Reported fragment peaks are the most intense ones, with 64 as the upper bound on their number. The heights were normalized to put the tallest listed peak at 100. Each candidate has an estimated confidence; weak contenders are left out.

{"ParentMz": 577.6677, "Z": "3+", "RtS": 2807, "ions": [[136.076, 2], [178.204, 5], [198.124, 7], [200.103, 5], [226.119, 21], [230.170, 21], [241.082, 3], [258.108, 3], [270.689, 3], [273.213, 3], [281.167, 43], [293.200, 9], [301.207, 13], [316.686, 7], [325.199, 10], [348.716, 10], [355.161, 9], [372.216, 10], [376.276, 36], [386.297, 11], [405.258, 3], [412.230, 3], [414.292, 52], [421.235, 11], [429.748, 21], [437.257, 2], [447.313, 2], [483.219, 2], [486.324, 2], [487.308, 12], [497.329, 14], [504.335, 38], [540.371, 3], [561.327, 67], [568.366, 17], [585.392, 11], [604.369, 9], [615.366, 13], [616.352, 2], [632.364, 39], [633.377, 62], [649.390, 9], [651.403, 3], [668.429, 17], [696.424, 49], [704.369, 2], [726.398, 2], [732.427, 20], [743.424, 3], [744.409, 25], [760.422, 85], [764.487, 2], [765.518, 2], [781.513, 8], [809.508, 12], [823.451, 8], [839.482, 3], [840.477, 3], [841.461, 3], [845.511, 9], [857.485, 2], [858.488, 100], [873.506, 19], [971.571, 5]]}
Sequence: [TMT6plex]-AIM[Oxidation]AQLPQEQK[TMT6plex]
P(correct): 99%
Molecular formula: C70[13C]8H133N17[15N]2O22S
Mass error: +0.6 ppm
Intensity explained: 83%
Protein match: Catenin alpha-1 (Ctnna1, P26231)
Residues: 671-681
Peak labels:
198.124 → int PQ-CO
200.103 → int AQ
226.119 → int PQ
230.170 → intact tag
258.108 → int QE
273.213 → a1
301.207 → b1
355.161 → int PQE
372.216 → y4-H2O++
376.276 → y1
386.297 → a2
414.292 → b2
421.235 → y5-NH3++
429.748 → y5++
483.219 → int PQEQ
486.324 → y2-H2O
487.308 → y2-NH3
497.329 → b3-CH4SO
504.335 → y2
561.327 → b3
568.366 → b4-CH4SO
604.369 → a4
615.366 → y3-H2O
616.352 → y3-NH3
632.364 → b4
633.377 → y3
696.424 → b5-CH4SO
732.427 → a5
743.424 → y4-H2O
744.409 → y4-NH3
760.422 → b5
809.508 → b6-CH4SO
840.477 → y5-H2O
841.461 → y5-NH3
845.511 → a6
858.488 → y5
873.506 → b6
971.571 → y6

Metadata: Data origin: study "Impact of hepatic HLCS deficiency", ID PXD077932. The sample comes from Mus musculus. Enzyme used for proteolysis: trypsin. The spectra come from Orbitrap Fusion Lumos, and fragmentation was by HCD.